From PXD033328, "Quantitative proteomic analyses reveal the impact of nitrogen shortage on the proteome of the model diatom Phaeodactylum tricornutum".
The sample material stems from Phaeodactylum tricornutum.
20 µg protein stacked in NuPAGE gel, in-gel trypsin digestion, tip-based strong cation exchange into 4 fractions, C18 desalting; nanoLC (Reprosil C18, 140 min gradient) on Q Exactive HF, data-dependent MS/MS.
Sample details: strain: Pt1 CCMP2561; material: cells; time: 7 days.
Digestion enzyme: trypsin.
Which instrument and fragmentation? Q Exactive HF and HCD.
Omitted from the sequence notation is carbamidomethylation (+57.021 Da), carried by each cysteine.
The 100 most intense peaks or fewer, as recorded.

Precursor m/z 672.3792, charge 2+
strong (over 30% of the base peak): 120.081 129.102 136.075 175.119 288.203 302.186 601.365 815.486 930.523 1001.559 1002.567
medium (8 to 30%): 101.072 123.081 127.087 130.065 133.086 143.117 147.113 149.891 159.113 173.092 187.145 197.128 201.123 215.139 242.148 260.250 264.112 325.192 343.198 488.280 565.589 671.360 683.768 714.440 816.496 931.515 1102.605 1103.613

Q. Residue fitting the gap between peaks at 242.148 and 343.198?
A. A gap of 101.050 fits threonine (T), residue mass 101.048.

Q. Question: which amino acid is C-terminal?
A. The residue is arginine (R).

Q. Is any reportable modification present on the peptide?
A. Nope.

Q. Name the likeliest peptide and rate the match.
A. AGLTADTLLAELR
Certainty: very high

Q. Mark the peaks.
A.
- 175.119: y1
- 288.203: y2
- 488.280: y4
- 601.365: y5
- 714.440: y6
- 815.486: y7
- 930.523: y8
- 1001.559: y9
- 1102.605: y10
- 242.148: b3
- 343.198: b4
- 101.072: a2
- 173.092: internal TA
- 187.145: internal LT-CO
- 197.128: internal LT-H2O
- 215.139: internal LT
- 816.496: y7 iso1
- 1002.567: y9 iso1
- 1103.613: y10 iso1